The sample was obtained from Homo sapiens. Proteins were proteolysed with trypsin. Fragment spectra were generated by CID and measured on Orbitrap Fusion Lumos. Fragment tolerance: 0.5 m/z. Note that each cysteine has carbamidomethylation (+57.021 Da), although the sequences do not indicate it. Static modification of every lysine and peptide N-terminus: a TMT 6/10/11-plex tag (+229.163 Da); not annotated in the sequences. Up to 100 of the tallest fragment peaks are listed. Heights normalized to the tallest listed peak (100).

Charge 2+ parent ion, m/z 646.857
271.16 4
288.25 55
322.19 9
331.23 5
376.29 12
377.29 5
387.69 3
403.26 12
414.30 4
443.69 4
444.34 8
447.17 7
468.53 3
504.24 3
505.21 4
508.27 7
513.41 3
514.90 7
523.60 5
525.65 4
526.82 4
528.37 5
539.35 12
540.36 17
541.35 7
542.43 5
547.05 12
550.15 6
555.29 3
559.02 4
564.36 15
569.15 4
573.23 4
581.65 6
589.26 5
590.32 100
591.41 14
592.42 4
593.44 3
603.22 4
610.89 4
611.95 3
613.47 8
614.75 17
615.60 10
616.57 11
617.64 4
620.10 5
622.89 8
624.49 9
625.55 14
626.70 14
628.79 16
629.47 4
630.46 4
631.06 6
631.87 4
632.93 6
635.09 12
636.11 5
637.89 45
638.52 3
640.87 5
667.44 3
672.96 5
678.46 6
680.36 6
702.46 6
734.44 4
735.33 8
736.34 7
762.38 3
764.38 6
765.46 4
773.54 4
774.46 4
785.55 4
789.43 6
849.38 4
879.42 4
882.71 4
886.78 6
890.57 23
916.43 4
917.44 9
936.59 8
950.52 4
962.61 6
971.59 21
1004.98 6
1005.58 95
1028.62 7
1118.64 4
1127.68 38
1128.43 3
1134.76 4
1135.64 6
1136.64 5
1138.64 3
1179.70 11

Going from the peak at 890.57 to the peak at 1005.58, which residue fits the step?
Taking the difference yields 115.01, in agreement with aspartate (D), residue mass 115.03.

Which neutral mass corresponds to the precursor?
Taking the proton mass 1.00728 off the m/z and then multiplying by 2 gives 1291.699 Da.

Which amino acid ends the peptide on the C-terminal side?
Arginine, symbol R.

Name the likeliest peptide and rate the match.
TLFSPDDLR, 0.99

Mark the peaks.
288.25: y_2 +LR
403.26: y_3 +D
702.46: y_6 +SPD
849.38: y_7 +F
962.61: y_8 +L
331.23: b_1 +T
444.34: b_2 +L
591.41: b_3 +F
678.46: b_4 +S
890.57: b_6 +PD
1005.58: b_7 +D
1118.64: b_8 +L
637.89: precursor-H2O²⁺
592.42: b_3 M+1

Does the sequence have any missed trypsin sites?
No site was missed.

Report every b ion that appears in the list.
b1, b2, b3, b4, b6, b7 and b8.

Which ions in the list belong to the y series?
y2, y3, y6, y7 and y8.

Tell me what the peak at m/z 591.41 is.
Peak m/z 591.41 -> b_3: the first 3 residues (TLF), charge 1+.